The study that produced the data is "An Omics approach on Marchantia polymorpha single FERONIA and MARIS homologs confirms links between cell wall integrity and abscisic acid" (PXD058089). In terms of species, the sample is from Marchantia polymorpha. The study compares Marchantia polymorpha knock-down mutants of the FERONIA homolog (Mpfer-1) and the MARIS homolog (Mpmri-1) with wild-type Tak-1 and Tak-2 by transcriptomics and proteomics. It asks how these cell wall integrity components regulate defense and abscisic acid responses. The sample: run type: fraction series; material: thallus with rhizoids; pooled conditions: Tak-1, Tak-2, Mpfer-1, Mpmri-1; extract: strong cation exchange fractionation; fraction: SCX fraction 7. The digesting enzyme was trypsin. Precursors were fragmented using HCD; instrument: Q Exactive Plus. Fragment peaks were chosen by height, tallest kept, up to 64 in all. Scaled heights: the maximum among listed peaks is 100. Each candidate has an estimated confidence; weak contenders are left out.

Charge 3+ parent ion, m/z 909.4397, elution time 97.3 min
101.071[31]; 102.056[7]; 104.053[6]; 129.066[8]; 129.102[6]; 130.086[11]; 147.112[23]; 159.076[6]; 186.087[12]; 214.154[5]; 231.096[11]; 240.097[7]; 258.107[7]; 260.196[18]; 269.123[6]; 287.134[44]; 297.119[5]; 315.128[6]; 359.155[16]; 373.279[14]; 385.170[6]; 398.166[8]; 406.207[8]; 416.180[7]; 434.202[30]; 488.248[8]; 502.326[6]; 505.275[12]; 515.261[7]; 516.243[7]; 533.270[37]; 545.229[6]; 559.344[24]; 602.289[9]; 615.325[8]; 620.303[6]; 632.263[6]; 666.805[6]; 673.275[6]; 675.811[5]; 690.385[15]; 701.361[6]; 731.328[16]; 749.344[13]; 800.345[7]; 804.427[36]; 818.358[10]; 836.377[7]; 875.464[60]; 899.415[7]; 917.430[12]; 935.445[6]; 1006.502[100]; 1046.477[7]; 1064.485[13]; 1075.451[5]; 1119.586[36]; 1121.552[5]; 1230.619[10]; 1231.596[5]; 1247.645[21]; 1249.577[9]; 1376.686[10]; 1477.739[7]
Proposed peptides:
1. TGQFVSESVEGQTEQIMANMGEILK - very strong, 99%
Mass error: +1.2 ppm
Bonds covered: 22 of 24
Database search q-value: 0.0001
Protein: Uncharacterized protein (AXG93_4360s1080, A0A176W1C2)
Neutral mass: 2725.297 Da
Ion assignments: 1006.502: y9, 875.464: y8, 287.134: b3, 533.270: b5, 804.427: y7, 1119.586: y10, 101.071: immonium Q, 434.202: b4, 559.344: y5, 147.112: y1, 1247.645: y11, 260.196: y2, 359.155: int. QTE, 731.328: b7-18, 690.385: y6, 373.279: y3, 1064.485: b10, 749.344: b7, 186.087: int. GQ, 505.275: a5, 917.430: b9-18, 231.096: int. TE, 130.086: y1-17, 1230.619: y11-17, 818.358: b8-18, 1376.686: y12, 602.289: b6-18, 1249.577: b12, 406.207: a4, 615.325: y11-18(2+), 516.243: b5-17, 258.107: int. EQ, 1046.477: b10-18, 836.377: b8, 416.180: int. EGQT, 240.097: int. EQ-18, 1477.739: y13, 102.056: immonium E, 515.261: b5-18, 159.076: b2, 502.326: y4, 620.303: b6, 935.445: b9, 269.123: b3-18, 104.053: immonium M, 129.102: y1-18, 315.128: int. EGQ, 297.119: int. EGQ-18